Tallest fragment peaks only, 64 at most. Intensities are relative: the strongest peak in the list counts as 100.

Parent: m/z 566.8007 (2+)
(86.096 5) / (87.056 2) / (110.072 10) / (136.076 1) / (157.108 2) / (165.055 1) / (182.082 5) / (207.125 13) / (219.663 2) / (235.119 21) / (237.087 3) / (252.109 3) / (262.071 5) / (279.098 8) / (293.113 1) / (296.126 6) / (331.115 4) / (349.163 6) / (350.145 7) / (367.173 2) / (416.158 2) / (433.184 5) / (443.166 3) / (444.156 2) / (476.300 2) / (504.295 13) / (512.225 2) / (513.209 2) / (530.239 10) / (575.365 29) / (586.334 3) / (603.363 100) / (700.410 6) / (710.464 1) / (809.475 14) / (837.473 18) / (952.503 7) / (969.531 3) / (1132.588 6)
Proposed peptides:
  RFSLVPHNY: near certain, 99%
Modifications: none
Calculated monoisotopic mass: 1131.5825 Da
Error: +3.8 ppm
Share of listed intensity explained: 87%
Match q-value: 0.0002
Source protein: Protein Niban 2 (NIBAN2, Q96TA1)
Order taken from the database: R1-L4
Ion assignments:
603.363,b(5)
575.365,a(5)
235.119,internal-PH
837.473,b(7)
809.475,a(7)
504.295,b(4)
207.125,internal-PH-CO
530.239,y(4)
110.072,Imm-H
279.098,y(2)-NH3
1132.588,precursor
349.163,internal-PHN
296.126,y(2)
700.410,b(6)
433.184,y(3)
182.082,y(1)
86.096,Imm-L/I
586.334,b(5)-NH3
252.109,internal-HN
87.056,Imm-N
512.225,y(4)-H2O
416.158,y(3)-NH3
513.209,y(4)-NH3
476.300,a(4)
136.076,Imm-Y

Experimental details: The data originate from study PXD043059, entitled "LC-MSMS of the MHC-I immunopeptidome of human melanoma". Sample source (organism): Homo sapiens. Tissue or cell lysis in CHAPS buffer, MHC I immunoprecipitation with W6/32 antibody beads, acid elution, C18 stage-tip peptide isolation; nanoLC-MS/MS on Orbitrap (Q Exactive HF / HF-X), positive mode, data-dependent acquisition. Conditions of this sample: extract: MHC class I immunoprecipitated peptides. Enzyme: none (no digestion step).